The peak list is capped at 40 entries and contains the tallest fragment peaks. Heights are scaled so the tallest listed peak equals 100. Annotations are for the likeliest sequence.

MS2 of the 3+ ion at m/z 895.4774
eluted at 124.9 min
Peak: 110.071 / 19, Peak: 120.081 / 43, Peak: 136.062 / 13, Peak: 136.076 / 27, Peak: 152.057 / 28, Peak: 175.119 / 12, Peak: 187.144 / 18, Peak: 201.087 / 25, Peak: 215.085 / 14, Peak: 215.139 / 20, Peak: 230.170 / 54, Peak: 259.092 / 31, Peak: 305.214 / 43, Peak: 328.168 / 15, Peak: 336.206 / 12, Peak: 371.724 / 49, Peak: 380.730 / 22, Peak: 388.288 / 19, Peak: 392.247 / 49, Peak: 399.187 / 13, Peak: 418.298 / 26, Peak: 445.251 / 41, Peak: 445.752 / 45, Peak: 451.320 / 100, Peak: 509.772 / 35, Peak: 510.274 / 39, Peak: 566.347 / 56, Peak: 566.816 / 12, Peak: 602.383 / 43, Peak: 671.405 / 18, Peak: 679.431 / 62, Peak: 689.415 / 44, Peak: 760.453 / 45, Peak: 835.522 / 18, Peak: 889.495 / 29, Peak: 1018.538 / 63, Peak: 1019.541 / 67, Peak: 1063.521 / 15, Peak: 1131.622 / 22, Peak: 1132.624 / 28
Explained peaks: 187.144 TI-28 internal | 201.087 AE internal | 215.139 TI internal | 259.092 EE internal | 305.214 tag ion | 392.247 b1 | 451.320 y1 | 566.347 y2 | 602.383 b3 | 671.405 b4-18 | 679.431 y3 | 689.415 b4 | 760.453 b5 | 835.522 y5 | 889.495 b6 | 1018.538 b7 | 1019.541 b7 M+1 | 1131.622 b8 | 1132.624 b8 M+1
Rank 1: [TMTpro]-SPLSAEELMTIEDEGVLDK[TMTpro] (prob. 99%)
PTMs: a TMTpro tag on the N-terminus and a TMTpro tag on K19
Elemental formula: C104[13C]14H196N22[15N]4O41S
Calculated monoisotopic mass: 2683.4123 Da
Bonds covered: 11 of 18
Source protein: Smoothelin (SMTN, P53814)
Measured neutral mass: 2683.410 Da
Stretches of unproven order: P2-L3, M9-E14, G15-V16

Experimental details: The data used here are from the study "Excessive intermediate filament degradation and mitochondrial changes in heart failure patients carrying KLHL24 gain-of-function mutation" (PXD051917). Source organism: Homo sapiens. The proteins were cleaved with trypsin. For these measurements the instrument was Orbitrap Exploris 480 and fragmentation was done by HCD.